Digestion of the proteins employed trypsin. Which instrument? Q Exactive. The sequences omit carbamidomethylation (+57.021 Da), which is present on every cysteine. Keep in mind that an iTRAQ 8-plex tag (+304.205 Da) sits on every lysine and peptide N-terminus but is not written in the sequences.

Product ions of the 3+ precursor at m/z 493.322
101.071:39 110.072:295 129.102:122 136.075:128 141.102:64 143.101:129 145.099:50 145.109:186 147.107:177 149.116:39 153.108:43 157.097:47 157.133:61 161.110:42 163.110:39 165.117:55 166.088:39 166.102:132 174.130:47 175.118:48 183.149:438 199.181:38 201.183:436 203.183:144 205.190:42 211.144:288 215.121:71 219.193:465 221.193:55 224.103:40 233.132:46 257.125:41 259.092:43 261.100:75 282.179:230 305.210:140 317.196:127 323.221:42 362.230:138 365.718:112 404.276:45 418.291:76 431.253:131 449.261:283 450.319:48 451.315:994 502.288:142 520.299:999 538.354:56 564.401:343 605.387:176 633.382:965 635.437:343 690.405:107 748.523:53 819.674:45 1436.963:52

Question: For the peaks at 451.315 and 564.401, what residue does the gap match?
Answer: A residue mass of 113.084, that of leucine or isoleucine (L/I), matches the observed gap of 113.086.

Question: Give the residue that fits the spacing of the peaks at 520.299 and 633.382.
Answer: The peaks are 113.083 apart, matching leucine or isoleucine (L/I) with residue mass 113.084.

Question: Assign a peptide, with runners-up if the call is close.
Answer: GSALPLAIK (0.99)

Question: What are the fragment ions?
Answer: 183.15 [LP-28 internal]; 211.14 [LP internal]; 282.18 [ALP internal]; 305.21 [cleaved tag]; 362.23 [b1]; 431.25 [b2-18]; 449.26 [b2]; 451.32 [y1]; 502.29 [b3-18]; 520.30 [b3]; 564.40 [y2]; 605.39 [a4]; 633.38 [b4]; 635.44 [y3]; 748.52 [y4]

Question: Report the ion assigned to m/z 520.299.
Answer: The peak at m/z 520.299 is the ion b3, which here means the first 3 residues (GSA), charge 1+.

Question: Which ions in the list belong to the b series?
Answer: b1, b2, b3 and b4.

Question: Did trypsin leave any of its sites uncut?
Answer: No site was missed.

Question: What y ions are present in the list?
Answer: y1, y2, y3 and y4.